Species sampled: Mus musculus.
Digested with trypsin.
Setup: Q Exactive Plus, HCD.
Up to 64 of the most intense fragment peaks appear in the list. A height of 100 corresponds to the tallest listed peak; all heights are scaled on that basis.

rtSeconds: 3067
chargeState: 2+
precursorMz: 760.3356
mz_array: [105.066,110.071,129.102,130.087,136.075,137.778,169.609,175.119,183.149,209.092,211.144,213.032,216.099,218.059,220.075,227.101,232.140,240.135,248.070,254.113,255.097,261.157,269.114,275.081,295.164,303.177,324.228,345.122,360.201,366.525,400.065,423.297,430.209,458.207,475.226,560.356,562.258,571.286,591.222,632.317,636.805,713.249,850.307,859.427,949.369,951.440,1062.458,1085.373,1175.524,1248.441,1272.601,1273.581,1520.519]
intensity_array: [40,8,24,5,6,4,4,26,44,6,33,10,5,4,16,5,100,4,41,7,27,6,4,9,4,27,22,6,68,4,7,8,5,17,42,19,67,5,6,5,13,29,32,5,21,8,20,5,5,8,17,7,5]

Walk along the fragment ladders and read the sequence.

For the precursor at m/z 760.3356 in charge state 2+, the neutral mass is 1518.657 Da.

y ions read from the C-terminal end; the starting point is water plus a proton (19.018):
y1 175.119: +156.101 = R
y2 232.140: +57.021 = G
y3 303.177: +71.037 = A
y4 360.201: +57.024 = G
y5 475.226: +115.025 = D
y6 562.258: +87.032 = S
y7 713.249: +150.991 = C(+47.98)
y8 850.307: +137.058 = H
y9 949.369: +99.062 = V
y10 1062.458: +113.089 = L/I
y12 1272.601: +210.143 = a gap that could be L/I + P
Last y ion to whole peptide (MH+): 247.06 = a gap that could be C(+57.02) + S

b series, read from the N-terminus, beginning at a proton (1.007):
b2 248.070: +247.063 = a gap that could be C(+57.02) + S
b3 345.122: +97.052 = P
b4 458.207: +113.085 = L/I
b5 571.286: +113.079 = L/I

What the steps support is [247.063]PLLVHC(triox)SDGAGR; they leave the rest open. I and L are not distinguished.

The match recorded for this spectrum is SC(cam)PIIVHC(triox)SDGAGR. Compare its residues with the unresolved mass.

247.063 = SC(cam) (calculated 247.063)
The peptide's calculated mass is 1518.656 Da.

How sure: 90%
Fragment annotation:
  110.071 H immonium
  175.119 y1
  183.149 internal-PI-CO
  211.144 internal-PI
  220.075 a2
  232.140 y2
  248.070 b2
  303.177 y3
  324.228 internal-PII
  345.122 b3
  360.201 y4
  423.297 internal-PIIV
  430.209 a4
  458.207 b4
  475.226 y5
  560.356 internal-PIIVH
  562.258 y6
  571.286 b5
  636.805 y12++
  713.249 y7
  850.307 y8
  949.369 y9
  1062.458 y10
  1272.601 y12